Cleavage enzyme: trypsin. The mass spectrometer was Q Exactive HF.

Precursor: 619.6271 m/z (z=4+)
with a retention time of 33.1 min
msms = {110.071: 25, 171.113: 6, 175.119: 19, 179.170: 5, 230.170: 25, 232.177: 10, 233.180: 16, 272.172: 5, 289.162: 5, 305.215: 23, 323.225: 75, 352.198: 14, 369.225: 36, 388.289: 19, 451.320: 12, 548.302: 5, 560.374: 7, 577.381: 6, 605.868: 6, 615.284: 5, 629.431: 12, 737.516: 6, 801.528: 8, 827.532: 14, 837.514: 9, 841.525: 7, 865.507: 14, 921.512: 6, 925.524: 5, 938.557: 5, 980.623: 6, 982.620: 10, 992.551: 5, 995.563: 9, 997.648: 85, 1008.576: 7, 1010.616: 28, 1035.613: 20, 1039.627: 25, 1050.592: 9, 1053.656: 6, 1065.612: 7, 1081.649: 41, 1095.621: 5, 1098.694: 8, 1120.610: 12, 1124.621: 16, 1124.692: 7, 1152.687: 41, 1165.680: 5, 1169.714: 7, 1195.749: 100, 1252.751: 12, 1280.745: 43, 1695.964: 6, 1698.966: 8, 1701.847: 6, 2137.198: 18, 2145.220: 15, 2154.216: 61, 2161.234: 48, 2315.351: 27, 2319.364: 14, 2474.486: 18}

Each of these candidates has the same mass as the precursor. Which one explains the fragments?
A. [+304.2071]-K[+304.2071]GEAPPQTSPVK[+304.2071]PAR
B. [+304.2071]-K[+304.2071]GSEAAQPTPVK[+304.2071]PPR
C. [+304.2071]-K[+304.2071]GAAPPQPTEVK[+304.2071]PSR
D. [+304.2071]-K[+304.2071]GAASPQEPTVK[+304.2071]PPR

Pick B, [+304.2071]-K[+304.2071]GSEAAQPTPVK[+304.2071]PPR. The matched b and y ions number 2 for A, 12 for B, 2 for C and 6 for D.

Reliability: near certain
Peak identities: y8 at 1195.75 | y6 at 997.65 | b7 at 1280.75 | b6 at 1152.69 | b5 at 1081.65 | y3 at 369.23 | b4 at 1010.62 | whole tag at 305.22 | y1 at 175.12 | y3-NH3 at 352.20 | int PTPVK[+304.2071] at 827.53 | a7 at 1252.75 | int PVK[+304.2071] at 629.43 | a4 at 982.62 | y4 at 801.53 | y7 at 1098.69 | a6 at 1124.69 | b1 at 737.52 | y6-NH3 at 980.62 | a5 at 1053.66 | y2 at 272.17